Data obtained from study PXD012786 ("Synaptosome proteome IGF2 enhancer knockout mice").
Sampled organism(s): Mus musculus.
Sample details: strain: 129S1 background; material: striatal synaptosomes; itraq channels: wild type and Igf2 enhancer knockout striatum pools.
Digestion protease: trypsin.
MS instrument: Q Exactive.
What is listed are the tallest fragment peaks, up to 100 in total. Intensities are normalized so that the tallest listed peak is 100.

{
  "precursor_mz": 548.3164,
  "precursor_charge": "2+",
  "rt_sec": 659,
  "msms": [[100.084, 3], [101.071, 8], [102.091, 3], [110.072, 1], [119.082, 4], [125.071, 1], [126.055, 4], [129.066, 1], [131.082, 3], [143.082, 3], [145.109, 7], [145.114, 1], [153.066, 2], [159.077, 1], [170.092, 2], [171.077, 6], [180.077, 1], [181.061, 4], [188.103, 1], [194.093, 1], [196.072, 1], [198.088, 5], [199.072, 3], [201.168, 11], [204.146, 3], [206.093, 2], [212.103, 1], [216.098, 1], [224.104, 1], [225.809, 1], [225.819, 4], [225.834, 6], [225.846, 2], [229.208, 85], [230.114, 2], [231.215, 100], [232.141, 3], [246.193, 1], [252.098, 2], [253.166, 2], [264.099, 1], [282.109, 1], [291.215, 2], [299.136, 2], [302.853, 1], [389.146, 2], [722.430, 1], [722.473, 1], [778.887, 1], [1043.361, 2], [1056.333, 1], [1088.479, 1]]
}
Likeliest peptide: no peptide assigned